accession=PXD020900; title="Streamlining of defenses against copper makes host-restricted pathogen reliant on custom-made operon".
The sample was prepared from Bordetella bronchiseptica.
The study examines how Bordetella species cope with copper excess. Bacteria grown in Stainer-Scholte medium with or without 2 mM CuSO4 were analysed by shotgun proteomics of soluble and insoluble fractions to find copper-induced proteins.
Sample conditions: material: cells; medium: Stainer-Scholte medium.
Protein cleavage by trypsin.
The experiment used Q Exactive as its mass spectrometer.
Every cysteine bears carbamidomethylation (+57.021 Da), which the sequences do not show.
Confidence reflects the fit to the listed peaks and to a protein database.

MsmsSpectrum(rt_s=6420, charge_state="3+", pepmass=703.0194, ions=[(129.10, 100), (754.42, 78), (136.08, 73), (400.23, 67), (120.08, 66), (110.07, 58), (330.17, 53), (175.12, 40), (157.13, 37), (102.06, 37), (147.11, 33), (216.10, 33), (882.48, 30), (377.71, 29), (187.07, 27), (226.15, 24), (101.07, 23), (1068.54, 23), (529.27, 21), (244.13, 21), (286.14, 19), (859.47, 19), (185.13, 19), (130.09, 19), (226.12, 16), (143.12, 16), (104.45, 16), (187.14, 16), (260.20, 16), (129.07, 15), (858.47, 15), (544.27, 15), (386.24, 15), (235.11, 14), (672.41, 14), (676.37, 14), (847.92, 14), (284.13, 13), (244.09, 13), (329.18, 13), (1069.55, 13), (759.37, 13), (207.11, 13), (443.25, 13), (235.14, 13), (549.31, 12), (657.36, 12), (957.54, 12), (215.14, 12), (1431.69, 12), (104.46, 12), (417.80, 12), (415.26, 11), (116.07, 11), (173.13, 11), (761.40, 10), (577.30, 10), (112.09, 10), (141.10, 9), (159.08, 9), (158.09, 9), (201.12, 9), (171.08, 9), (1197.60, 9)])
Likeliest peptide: KDGIYVSFEGEGAPKEPQR
Conf.: firm, 99%
Chemical formula: C93H143N25O31; Precursor mass error: -0.9 ppm; Matched intensity: 46%; Cleavages seen: 11 of 18; Protein match: Dihydrolipoyl dehydrogenase (lpdA, A0A0H3LMF8); Position in protein: 364-382; Taxon: Bordetella bronchiseptica
Fragment annotation: y1 (175.12), y3 (400.23), y4 (529.27), y5 (657.36), y5++ (329.18), y6 (754.42), y6++ (377.71), y8 (882.48), y10 (1068.54), y11 (1197.60), y13 (1431.69), b2 (244.13), b5 (577.30), b6 (676.37), y1-NH3 (158.09), b2-H2O (226.12), b3-NH3 (284.13), a5 (549.31), internal GEG (244.09), internal DGI (286.14), imm(Q) (101.07), imm(E) (102.06), imm(R-NH3) (112.09), imm(F) (120.08), imm(Y) (136.08)